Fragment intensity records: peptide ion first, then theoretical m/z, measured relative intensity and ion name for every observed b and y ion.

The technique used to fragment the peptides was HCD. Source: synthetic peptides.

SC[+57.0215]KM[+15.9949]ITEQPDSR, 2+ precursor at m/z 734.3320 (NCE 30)
- [248.070, 0.575] = b2
- [262.151, 0.608] = y2
- [376.165, 0.169] = b3
- [474.231, 0.536] = y4
- [523.200, 0.152] = b4
- [602.289, 0.120] = y5
- [610.801, 0.377] = y10^2
- [832.380, 1.000] = y7
- [945.464, 0.481] = y8
- [1092.499, 0.460] = y9

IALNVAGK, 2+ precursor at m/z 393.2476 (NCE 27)
- [147.113, 0.054] = y1
- [185.128, 0.474] = b2
- [204.134, 0.129] = y2
- [275.171, 0.286] = y3
- [298.213, 0.015] = b3
- [301.187, 0.024] = y6^2
- [336.706, 0.007] = y7^2
- [374.240, 0.144] = y4
- [412.255, 0.008] = b4
- [488.283, 0.284] = y5
- [511.324, 0.006] = b5
- [582.361, 0.001] = b6
- [601.367, 1.000] = y6
- [672.404, 0.990] = y7

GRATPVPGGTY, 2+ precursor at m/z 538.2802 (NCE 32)
- [182.081, 0.329] = y1
- [214.130, 0.020] = b2
- [242.137, 0.048] = b5^2
- [283.129, 0.141] = y2
- [291.672, 0.018] = b6^2
- [340.150, 0.027] = y3
- [340.198, 0.019] = b7^2
- [368.709, 0.014] = b8^2
- [386.215, 0.082] = b4
- [397.172, 0.010] = y4
- [397.219, 0.018] = b9^2
- [447.743, 0.031] = b10^2
- [483.267, 0.019] = b5
- [494.225, 0.520] = y5
- [582.336, 1.000] = b6
- [593.293, 0.003] = y6
- [679.389, 0.004] = b7
- [690.346, 0.003] = y7
- [736.410, 0.062] = b8
- [793.432, 0.114] = b9
- [894.479, 0.067] = b10

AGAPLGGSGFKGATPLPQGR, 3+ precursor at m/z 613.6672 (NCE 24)
- [129.066, 0.100] = b2
- [175.119, 0.013] = y1
- [200.103, 0.199] = b3
- [229.130, 0.030] = y4^2
- [297.156, 0.063] = b4
- [334.198, 0.178] = y6^2
- [384.722, 0.042] = y7^2
- [410.240, 0.136] = b5
- [457.252, 0.221] = y4
- [467.261, 0.068] = b6
- [500.764, 0.018] = b12^2
- [512.799, 0.023] = y10^2
- [524.283, 0.027] = b7
- [536.283, 0.035] = b13^2
- [570.336, 0.023] = y5
- [586.807, 0.071] = b14^2
- [611.315, 0.011] = b8
- [614.844, 0.061] = y12^2
- [658.359, 0.055] = y13^2
- [667.389, 0.403] = y6
- [668.336, 0.024] = b9
- [686.870, 0.246] = y14^2
- [691.875, 0.016] = b16^2
- [715.381, 1.000] = y15^2
- [768.436, 0.071] = y7
- [771.923, 0.296] = y16^2
- [815.405, 0.013] = b10
- [820.449, 0.855] = y17^2
- [855.968, 0.029] = y18^2
- [884.479, 0.102] = y19^2
- [896.495, 0.052] = y9
- [943.500, 0.011] = b11
- [1000.521, 0.026] = b12
- [1024.590, 0.010] = y10
- [1071.558, 0.031] = b13
- [1172.606, 0.037] = b14

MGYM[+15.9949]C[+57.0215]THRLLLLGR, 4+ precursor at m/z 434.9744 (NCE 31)
- [175.119, 0.155] = y1
- [189.069, 0.025] = b2
- [232.140, 0.167] = y2
- [345.224, 0.352] = y3
- [413.577, 0.056] = y10^3
- [420.793, 0.195] = y7^2
- [458.309, 0.292] = y4
- [462.588, 0.175] = y11^3
- [489.322, 0.446] = y8^2
- [516.943, 0.191] = y12^3
- [527.207, 0.046] = b8^2
- [535.950, 0.485] = y13^3
- [539.846, 0.351] = y9^2
- [571.393, 0.146] = y5
- [583.749, 0.017] = b9^2
- [619.861, 1.000] = y10^2
- [684.477, 0.125] = y6
- [693.379, 0.637] = y11^2